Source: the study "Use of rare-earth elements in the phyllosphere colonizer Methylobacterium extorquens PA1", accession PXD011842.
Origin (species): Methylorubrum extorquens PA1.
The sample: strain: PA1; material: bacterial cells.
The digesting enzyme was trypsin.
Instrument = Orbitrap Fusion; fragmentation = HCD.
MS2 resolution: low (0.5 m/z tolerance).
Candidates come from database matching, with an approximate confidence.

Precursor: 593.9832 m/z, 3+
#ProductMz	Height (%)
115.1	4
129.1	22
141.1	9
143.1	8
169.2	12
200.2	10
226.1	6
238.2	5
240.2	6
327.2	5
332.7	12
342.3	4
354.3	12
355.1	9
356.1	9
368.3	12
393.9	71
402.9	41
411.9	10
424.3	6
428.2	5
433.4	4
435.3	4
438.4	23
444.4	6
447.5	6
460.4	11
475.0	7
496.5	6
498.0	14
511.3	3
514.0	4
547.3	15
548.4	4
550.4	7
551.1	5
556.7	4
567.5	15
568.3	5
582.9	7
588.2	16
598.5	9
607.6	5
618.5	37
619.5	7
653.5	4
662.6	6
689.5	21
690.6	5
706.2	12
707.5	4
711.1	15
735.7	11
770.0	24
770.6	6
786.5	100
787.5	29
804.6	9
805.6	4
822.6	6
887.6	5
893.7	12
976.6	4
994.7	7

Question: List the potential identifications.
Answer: AAAKPGAPASATPAASPSTR - 99%

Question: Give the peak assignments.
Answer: 786.5 y8, 393.9 y8++, 402.9 b10-H2O++, 618.5 y6, 787.5 y8 iso1, 438.4 b11-H2O++, 689.5 y7, 588.2 precursor-H2O+++, 567.5 b7, 711.1 y16-H2O++, 547.3 y5, 498.0 b12++, 893.7 b11, 332.7 b8++, 368.3 b9++, 460.4 y4, 735.7 b9, 411.9 b10++, 598.5 y13-H2O++, 143.1 b2, 619.5 y6 iso1, 994.7 b12, 444.4 y9++, 447.5 b11++, 496.5 b6, 822.6 b10, 568.3 b7 iso1, 690.6 y7 iso1, 607.6 y13++, 887.6 y9, 342.3 b4, 548.4 y5 iso1

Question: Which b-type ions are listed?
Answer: b2, b4, b6, b7, b8, b9, b10, b11 and b12.